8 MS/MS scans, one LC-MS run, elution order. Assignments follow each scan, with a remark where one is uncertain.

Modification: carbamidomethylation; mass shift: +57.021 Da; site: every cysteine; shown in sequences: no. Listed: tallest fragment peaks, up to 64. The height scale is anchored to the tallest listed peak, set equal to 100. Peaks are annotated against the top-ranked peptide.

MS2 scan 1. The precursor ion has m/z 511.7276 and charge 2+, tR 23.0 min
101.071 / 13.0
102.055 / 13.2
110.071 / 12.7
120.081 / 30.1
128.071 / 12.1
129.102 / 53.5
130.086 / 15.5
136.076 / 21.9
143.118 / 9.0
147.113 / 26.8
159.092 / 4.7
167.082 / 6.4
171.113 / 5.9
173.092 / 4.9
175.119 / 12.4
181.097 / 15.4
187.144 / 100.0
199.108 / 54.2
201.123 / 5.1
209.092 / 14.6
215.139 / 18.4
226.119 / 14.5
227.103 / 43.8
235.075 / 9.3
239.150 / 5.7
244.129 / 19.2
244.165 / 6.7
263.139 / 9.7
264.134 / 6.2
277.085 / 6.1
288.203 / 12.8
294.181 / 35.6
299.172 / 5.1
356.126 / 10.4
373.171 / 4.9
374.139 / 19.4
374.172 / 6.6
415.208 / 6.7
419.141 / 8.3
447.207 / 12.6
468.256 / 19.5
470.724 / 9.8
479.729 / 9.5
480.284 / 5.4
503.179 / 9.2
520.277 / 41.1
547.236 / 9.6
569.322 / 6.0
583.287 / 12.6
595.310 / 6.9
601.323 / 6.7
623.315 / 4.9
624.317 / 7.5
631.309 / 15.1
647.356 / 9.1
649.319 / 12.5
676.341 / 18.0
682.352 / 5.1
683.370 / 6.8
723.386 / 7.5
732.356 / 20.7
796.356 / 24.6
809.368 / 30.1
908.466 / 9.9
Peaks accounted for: y1 +K (147.113), y2 +F (294.181), y4 +PE (520.277), y5 +E (649.319), y6 +M(+15.99) (796.356), b2 +(+26.02)-EA (227.103), b3 +M(+15.99) (374.139), b4 +E (503.179), y1-H2O (129.102), y1-NH3 (130.086), y5-H2O (631.309), y6-CH4SO (732.356), b2-H2O (209.092), b3-H2O (356.126), a1 (128.071), a2 (199.108), precursor-CH4SO++ (479.729), PEF internal (374.172), E immonium (102.055), F immonium (120.081)
Putative peptide: (+26.02)-EAM(+15.99)EPEFK (fair, 75%)

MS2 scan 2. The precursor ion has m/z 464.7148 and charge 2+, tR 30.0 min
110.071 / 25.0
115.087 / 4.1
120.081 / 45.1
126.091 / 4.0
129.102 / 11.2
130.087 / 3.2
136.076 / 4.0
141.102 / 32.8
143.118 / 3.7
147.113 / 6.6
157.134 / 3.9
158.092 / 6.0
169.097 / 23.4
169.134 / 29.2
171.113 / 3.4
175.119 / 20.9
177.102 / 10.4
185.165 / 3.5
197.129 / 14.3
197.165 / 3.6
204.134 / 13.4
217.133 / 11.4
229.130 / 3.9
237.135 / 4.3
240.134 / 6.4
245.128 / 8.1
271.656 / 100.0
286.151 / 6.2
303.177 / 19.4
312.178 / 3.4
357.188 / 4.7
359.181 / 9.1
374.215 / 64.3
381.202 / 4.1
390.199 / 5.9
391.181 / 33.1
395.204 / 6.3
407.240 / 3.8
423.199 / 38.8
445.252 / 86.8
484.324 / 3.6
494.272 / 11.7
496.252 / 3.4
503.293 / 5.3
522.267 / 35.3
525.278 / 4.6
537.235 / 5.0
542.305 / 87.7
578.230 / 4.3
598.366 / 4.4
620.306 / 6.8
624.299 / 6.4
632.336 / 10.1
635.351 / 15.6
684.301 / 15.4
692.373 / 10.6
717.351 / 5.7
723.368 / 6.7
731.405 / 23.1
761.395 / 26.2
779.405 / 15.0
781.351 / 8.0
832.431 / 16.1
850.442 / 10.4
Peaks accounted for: y1 +K (147.113), y2 +G (204.134), y4 +AN(+0.98) (390.199), y5 +M(+15.99) (537.235), y6 +F (684.301), y7 +P (781.351), y7++ (391.181), b2 +FP (245.128), y1-H2O (129.102), y1-NH3 (130.087), y6-CH4SO (620.306), y7-CH4SO++ (359.181), a2 (217.133), F immonium (120.081)
Putative peptide: FPFM(+15.99)AN(+0.98)GK (good, 90%)
Bond coverage: 6 of 7
Protein's organism: Streptomyces albidoflavus

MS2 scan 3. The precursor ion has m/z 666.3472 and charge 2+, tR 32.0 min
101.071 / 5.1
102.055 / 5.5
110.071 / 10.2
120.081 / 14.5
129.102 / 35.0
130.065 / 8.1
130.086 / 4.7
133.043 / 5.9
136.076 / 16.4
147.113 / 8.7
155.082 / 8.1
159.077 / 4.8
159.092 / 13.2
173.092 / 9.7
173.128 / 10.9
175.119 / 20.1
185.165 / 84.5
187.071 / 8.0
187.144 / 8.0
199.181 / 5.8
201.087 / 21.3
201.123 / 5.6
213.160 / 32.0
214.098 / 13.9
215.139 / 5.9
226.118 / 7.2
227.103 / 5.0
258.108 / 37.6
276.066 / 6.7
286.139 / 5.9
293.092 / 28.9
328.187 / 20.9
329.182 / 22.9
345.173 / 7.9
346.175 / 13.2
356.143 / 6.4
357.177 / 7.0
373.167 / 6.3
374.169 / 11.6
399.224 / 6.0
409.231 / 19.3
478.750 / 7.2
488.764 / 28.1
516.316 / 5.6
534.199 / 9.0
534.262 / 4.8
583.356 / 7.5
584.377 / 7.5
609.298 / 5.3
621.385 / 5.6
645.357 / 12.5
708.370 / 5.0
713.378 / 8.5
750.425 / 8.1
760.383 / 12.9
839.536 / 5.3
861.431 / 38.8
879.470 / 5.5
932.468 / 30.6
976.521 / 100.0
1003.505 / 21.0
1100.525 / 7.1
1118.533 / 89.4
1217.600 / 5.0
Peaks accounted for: y1 +R (175.119), y4 +ELV (516.316), y5 +E (645.357), y6 +D (760.383), y7 +T (861.431), y8 +A (932.468), y9 +A (1003.505), y10 +D (1118.533), y11 +V (1217.600), y11++ (609.298), b2 +LV (213.160), b3 +D (328.187), b4 +A (399.224), y10-H2O (1100.525), a2 (185.165), DAA internal (258.108), VDA internal (286.139), VDAA internal (357.177), E immonium (102.055)
Putative peptide: LVDAATDEELVR picked at isotope +1 (firm, 99%)
Bond coverage: 9 of 11

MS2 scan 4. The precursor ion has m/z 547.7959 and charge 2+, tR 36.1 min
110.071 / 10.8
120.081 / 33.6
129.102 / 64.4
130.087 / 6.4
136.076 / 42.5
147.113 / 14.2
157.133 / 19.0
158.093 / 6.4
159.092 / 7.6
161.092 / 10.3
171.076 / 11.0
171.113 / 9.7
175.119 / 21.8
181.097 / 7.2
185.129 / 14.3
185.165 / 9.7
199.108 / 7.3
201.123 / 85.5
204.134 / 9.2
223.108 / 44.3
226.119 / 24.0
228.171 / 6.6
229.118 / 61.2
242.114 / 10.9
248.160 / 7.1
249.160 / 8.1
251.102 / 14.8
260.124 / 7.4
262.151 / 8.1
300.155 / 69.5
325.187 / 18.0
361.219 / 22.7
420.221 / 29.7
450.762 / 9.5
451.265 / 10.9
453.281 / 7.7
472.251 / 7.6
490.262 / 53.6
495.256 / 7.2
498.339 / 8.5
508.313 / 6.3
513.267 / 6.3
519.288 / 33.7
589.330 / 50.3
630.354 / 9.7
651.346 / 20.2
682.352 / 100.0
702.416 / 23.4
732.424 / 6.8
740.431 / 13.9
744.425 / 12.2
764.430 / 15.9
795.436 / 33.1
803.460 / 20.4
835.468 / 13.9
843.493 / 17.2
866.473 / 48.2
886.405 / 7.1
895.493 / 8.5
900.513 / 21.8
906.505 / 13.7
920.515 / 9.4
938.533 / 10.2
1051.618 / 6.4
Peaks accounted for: y1 +R (175.119), y3 +LY (451.265), y5 +AE (651.346), y6 +L (764.430), y7 +A (835.468), y8 +A (906.505), b3 +TSA (260.124), y1-NH3 (158.093), b2-H2O (171.076), b3-H2O (242.114), a2 (161.092), Y immonium (136.076)
Putative peptide: TSAALAELYR (good, 90%)
Bond coverage: 6 of 9
Protein's organism: Streptomyces albidoflavus
Cleavage: one end was not made by the enzyme

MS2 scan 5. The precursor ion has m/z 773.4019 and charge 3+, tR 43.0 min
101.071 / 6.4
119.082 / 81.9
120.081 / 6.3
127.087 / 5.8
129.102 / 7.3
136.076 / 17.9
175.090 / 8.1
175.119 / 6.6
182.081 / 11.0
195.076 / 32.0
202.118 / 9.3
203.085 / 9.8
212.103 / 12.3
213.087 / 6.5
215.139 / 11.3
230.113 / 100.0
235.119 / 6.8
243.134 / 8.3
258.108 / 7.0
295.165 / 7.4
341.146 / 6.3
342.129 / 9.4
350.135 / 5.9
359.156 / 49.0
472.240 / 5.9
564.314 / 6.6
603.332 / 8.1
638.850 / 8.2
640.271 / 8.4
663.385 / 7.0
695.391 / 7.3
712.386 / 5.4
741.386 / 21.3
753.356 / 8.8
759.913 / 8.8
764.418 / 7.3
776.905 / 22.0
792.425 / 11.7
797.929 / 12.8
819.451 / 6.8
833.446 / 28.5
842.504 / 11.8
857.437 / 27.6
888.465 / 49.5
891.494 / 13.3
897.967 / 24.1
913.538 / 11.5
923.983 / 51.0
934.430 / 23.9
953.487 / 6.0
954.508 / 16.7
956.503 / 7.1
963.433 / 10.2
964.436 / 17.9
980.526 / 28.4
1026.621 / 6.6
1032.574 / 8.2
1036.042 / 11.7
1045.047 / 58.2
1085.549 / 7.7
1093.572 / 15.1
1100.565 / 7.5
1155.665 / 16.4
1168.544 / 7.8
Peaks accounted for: y1 +Y (182.081), y2 +L (295.165), y7 (934.430), y9 +PH (1168.544), y14++ (888.465), y15++ +A (923.983), y16++ +I (980.526), y17++ +E (1045.047), b2 +TQ (230.113), b3 +E (359.156), b4 +I (472.240), y17-H2O++ (1036.042), y18-NH3++ (1100.565), b2-H2O (212.103), b2-NH3 (213.087), b3-H2O (341.146), b3-NH3 (342.129), a2 (202.118), EI-CO internal (215.139), PH internal (235.119), EI internal (243.134), QE internal (258.108), PHEFE internal (640.271), PHEFEL internal (753.356), Q immonium (101.071), F immonium (120.081), Y immonium (136.076)
Putative peptide: TQEIAPIQLRPHPHEFELY (good, 90%)
Bond coverage: 8 of 18
Protein's organism: Streptomyces albidoflavus
Cleavage: one end was not made by the enzyme

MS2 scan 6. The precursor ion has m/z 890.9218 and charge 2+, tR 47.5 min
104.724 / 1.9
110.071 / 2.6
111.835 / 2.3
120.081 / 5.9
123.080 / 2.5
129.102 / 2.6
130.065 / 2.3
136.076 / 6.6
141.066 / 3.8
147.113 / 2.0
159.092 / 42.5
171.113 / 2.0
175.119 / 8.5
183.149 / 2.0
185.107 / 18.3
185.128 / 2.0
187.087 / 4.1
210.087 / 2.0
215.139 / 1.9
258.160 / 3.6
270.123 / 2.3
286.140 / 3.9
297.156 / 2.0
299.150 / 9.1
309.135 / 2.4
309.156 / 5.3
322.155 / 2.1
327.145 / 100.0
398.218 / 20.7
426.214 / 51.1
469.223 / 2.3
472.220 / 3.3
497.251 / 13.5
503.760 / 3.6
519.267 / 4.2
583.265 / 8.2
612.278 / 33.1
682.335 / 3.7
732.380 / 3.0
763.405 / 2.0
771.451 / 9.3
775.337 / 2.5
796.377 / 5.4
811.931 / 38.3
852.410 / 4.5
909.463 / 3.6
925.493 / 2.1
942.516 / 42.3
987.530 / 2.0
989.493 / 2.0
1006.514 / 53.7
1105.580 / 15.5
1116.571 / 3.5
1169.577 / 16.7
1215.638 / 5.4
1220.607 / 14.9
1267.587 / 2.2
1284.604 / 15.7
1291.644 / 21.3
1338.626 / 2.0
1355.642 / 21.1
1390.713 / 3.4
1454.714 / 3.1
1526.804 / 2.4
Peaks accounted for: y1 +R (175.119), y2 +M(+15.99) (322.155), y3 +F (469.223), y4 +N (583.265), y5 +V (682.335), y6 +N (796.377), y7 +L (909.463), y8 +P (1006.514), y8++ (503.760), y9 +Y (1169.577), y10 +D (1284.604), y11 +A (1355.642), y12 +V (1454.714), b2 +(+26.02)-GG (141.066), b3 +W (327.145), b4 +V (426.214), b5 +A (497.251), b6 +D (612.278), b7 +Y (775.337), y4-CH4SO (519.267), y6-CH4SO (732.380), y8-CH4SO (942.516), y8-NH3 (989.493), y9-CH4SO (1105.580), y10-CH4SO (1220.607), y10-NH3 (1267.587), y11-CH4SO (1291.644), y11-NH3 (1338.626), y12-CH4SO (1390.713), b3-H2O (309.135), a3 (299.150), a4 (398.218), VA internal (171.113), VAD internal (286.140), WVAD internal (472.220), F immonium (120.081), Y immonium (136.076), W immonium (159.092)
Putative peptide: (+26.02)-GGWVADYPLNVNFM(+15.99)R (good, 90%)
Bond coverage: 13 of 14

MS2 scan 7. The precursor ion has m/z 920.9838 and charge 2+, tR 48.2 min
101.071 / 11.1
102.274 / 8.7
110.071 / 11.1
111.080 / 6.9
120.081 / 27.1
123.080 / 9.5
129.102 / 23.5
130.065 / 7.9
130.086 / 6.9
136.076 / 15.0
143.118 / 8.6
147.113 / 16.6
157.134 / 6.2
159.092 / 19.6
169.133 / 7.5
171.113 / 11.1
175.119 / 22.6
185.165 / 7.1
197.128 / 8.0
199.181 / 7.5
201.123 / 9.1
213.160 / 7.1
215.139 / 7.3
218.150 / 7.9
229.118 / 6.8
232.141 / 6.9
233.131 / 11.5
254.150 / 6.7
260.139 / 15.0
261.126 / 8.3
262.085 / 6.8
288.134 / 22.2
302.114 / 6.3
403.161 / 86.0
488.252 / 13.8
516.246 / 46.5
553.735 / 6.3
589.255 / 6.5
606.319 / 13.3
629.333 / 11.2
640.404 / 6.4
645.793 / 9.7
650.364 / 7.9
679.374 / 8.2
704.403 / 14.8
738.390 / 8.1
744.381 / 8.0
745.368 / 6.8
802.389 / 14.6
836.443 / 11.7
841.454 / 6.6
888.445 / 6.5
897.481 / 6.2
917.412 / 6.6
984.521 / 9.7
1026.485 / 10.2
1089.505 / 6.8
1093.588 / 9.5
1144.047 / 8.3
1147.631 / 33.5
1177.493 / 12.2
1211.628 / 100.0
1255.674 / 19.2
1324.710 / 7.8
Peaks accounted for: y1 +K (147.113), y6 (704.403), y7 +H (841.454), y10 +PLC (1211.628), y10++ (606.319), y11 +I (1324.710), b2 +TW (288.134), b3 +D (403.161), b4 +L (516.246), b5 +I (629.333), y1-H2O (129.102), y1-NH3 (130.086), y6-CH4SO (640.404), y10-CH4SO (1147.631), a2 (260.139), a4 (488.252), LS internal (201.123), DL internal (229.118), LM(+15.99)-CO internal (233.131), LM(+15.99) internal (261.126), WD internal (302.114), H immonium (110.071), W immonium (159.092)
Putative peptide: TWDLIPLCHPLM(+15.99)LSK picked at isotope +1 (firm, 99%)
Bond coverage: 7 of 14

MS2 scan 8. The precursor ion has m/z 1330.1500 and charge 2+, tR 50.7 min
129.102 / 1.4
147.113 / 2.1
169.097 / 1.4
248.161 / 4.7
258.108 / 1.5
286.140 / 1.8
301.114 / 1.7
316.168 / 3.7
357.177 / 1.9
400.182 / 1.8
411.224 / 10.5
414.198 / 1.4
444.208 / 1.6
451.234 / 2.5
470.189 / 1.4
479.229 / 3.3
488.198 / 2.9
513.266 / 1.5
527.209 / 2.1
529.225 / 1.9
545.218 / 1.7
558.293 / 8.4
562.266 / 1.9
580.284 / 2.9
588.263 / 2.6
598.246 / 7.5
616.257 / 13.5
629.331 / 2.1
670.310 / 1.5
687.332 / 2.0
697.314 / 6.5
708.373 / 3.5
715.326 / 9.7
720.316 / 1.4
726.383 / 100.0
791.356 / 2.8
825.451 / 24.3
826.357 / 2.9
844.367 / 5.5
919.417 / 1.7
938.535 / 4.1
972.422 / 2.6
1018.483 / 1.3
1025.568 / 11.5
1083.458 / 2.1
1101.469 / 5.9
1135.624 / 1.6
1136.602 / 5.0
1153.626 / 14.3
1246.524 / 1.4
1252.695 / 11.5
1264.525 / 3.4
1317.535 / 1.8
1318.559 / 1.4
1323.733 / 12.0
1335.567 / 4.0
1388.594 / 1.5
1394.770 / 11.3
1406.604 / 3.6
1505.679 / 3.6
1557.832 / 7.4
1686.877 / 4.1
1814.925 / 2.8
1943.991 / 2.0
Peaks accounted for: y1 +K (147.113), y2 +T (248.161), y3 +Y (411.224), y4 +F (558.293), y5 +A (629.331), y6 +P (726.383), y7 +V (825.451), y8 +I (938.535), y9 +S (1025.568), y10 +Q (1153.626), y11 +V (1252.695), y12 +A (1323.733), y13 +A (1394.770), y14 +Y (1557.832), y15 +E (1686.877), y16 +Q (1814.925), y17 +E (1943.991), b5 (488.198), b6 +G (545.218), b7 +A (616.257), b8 +V (715.326), b9 +E (844.367), b10 +Q (972.422), b11 +E (1101.469), b12 +Y (1264.525), b13 +A (1335.567), b14 +A (1406.604), b15 +V (1505.679), y1-H2O (129.102), y6-H2O (708.373), y10-H2O (1135.624), y10-NH3 (1136.602), b5-H2O (470.189), b6-H2O (527.209), b7-H2O (598.246), b8-H2O (697.314), b9-H2O (826.357), b11-H2O (1083.458), b12-H2O (1246.524), b14-H2O (1388.594), a7 (588.263), a8 (687.332), PA internal (169.097), EQ internal (258.108), DLG internal (286.140), GDGA internal (301.114), PAF internal (316.168), VEQ internal (357.177), PAFY internal (479.229)
Putative peptide: SDLGDGAVEQEYAAVQSIVPAFYTK picked at isotope +1 (firm, 99%)
Bond coverage: 20 of 24

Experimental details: Proteins were digested with trypsin. Fragmentation by HCD; spectra measured on Orbitrap Exploris 480.